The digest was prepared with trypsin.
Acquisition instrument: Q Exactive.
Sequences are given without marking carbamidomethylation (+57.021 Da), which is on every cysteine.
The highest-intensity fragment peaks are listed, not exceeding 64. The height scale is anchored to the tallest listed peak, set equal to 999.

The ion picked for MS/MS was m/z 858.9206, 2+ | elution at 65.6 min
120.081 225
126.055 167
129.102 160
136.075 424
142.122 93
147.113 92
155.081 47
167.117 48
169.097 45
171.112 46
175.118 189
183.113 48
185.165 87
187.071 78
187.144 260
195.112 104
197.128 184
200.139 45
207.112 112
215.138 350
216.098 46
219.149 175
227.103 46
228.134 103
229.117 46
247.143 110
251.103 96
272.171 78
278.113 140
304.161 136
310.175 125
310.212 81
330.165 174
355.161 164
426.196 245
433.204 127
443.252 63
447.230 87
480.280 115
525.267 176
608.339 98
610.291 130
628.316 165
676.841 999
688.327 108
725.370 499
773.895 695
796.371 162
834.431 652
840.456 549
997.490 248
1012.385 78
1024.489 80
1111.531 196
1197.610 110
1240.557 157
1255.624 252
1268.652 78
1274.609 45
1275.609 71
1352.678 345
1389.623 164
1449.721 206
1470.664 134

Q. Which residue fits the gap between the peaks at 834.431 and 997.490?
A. The separation is 163.059, consistent with tyrosine (Y) at residue mass 163.063.

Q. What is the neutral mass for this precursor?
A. Applying (m/z − 1.00728) × 2 yields 1715.827 Da.

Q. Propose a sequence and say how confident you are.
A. ITLDYNYPEQAVYK, 90%

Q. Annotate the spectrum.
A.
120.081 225 ?
126.055 167 ?
129.102 160 y1-H2O
136.075 424 Imm-Y
142.122 93 ?
147.113 92 y1
155.081 47 ?
167.117 48 ?
169.097 45 ?
171.112 46 ?
175.118 189 ?
183.113 48 ?
185.165 87 ?
187.071 78 ?
187.144 260 a2
195.112 104 ?
197.128 184 b2-H2O
200.139 45 ?
207.112 112 ?
215.138 350 b2
216.098 46 ?
219.149 175 ?
227.103 46 ?
228.134 103 ?
229.117 46 ?
247.143 110 ?
251.103 96 ?
272.171 78 ?
278.113 140 ?
304.161 136 ?
310.175 125 y2
310.212 81 b3-H2O
330.165 174 internal TLD
355.161 164 internal PEQ
426.196 245 internal PEQA
433.204 127 ?
443.252 63 b4
447.230 87 ?
480.280 115 y4
525.267 176 internal PEQAV
608.339 98 y5
610.291 130 ?
628.316 165 ?
676.841 999 ?
688.327 108 internal PEQAVY
725.370 499 ?
773.895 695 ?
796.371 162 ?
834.431 652 y7
840.456 549 ?
997.490 248 y8
1012.385 78 ?
1024.489 80 ?
1111.531 196 y9
1197.610 110 ?
1240.557 157 ?
1255.624 252 ?
1268.652 78 ?
1274.609 45 y10
1275.609 71 ?
1352.678 345 ?
1389.623 164 y11
1449.721 206 ?
1470.664 134 ?

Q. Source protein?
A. Uncharacterized protein (PANT1444_LOCUS16718, A0A7S0F428), residues 186 to 199.

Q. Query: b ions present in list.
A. b2 and b4.